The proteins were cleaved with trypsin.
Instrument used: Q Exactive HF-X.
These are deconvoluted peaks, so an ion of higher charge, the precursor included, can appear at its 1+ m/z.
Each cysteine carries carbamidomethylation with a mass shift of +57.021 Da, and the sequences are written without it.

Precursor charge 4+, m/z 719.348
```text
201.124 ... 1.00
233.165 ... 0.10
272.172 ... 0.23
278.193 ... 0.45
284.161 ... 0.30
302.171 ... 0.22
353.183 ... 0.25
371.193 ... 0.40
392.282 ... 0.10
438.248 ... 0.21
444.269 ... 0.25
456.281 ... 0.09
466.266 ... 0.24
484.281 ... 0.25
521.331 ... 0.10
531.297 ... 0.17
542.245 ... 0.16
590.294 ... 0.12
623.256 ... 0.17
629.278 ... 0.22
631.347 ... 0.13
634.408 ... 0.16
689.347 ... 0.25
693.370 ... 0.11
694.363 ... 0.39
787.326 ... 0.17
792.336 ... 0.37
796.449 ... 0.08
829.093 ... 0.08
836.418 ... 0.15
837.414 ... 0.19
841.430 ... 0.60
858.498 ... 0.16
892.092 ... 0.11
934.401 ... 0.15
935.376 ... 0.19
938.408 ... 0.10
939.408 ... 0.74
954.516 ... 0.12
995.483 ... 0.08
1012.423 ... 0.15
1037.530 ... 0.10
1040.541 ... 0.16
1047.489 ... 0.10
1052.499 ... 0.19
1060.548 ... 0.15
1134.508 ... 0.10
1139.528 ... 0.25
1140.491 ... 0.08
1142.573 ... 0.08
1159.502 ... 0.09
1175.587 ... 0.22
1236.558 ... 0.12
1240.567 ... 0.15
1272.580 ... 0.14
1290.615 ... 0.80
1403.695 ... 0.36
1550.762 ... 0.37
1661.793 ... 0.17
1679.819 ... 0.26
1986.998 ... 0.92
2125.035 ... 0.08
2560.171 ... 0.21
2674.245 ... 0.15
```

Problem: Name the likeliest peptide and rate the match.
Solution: {"TVIDK(+4)CS(ph)PPLEFLDDSDSHLEIQK(+4)": "98%"}

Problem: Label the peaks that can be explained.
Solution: 201.124 = b2+ | 272.172 = b5-H2O++ | 353.183 = internal-EIQ-H2O | 371.193 = internal-EIQ | 392.282 = y3+ | 634.408 = y5+ | 858.498 = y7+ | 892.092 = y22+++ | 1060.548 = y9+ | 1175.587 = y10+ | 1290.615 = y11+ | 1403.695 = y12+ | 1550.762 = y13+ | 1661.793 = y14-H2O+ | 1679.819 = y14+ | 1986.998 = y17+ | 2674.245 = y22+

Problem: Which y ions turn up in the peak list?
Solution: y3, y5, y7, y9, y10, y11, y12, y13, y14, y17 and y22.

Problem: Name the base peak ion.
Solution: What appears at m/z 201.124 is b2+, namely the first 2 residues (TV), charge 1+.

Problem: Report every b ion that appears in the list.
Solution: b2.

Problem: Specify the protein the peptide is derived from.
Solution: 3'-5' RNA nuclease TATDN2 (TATDN2, Q93075), residues 293 to 316.